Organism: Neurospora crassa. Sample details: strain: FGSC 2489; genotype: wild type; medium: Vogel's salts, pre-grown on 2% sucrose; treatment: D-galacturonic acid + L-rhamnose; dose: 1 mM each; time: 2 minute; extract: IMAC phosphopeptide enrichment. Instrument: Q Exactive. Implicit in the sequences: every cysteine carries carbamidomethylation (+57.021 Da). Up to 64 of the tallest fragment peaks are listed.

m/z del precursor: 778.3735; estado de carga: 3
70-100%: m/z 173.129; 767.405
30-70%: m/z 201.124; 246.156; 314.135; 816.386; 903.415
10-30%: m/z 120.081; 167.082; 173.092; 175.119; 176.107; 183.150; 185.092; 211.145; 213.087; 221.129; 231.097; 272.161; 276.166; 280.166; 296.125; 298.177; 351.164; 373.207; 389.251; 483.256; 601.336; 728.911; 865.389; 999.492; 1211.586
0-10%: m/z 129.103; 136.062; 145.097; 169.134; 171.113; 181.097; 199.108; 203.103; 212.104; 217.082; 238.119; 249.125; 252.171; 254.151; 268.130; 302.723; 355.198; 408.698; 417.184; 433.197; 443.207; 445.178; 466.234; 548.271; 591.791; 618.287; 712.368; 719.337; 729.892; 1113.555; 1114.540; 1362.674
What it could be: {"SIATPLSANPTS[Phospho]PISPTQEDAR": "probable, 90%"}
Modifications: phosphorylation on S12; Molecular formula: C95H158N27O39P; Theoretical neutral mass: 2332.0948 Da; Matched intensity: 43%; Precursor neutral mass: 2332.099 Da
Fragment matches: {"a2+": 173.129, "b2+": 201.124, "y2+": 246.156, "y7+": 816.386, "y8+": 903.415, "int(PLS-H2O)": 280.166, "y1+": 175.119, "b3+": 272.161, "int(PLS)": 298.177, "int(PLSAN)": 483.256, "b4+": 373.207, "y6-H2O++": 351.164, "y21-H2O++": 1114.540, "y10+": 1113.555, "y5+": 618.287, "y6+": 719.337, "y3++": 181.097, "y11-H3PO4++": 591.791, "y8-H2O++": 443.207, "b4-H2O+": 355.198, "y10-H2O++": 548.271, "b3-H2O+": 254.151, "y7++": 408.698}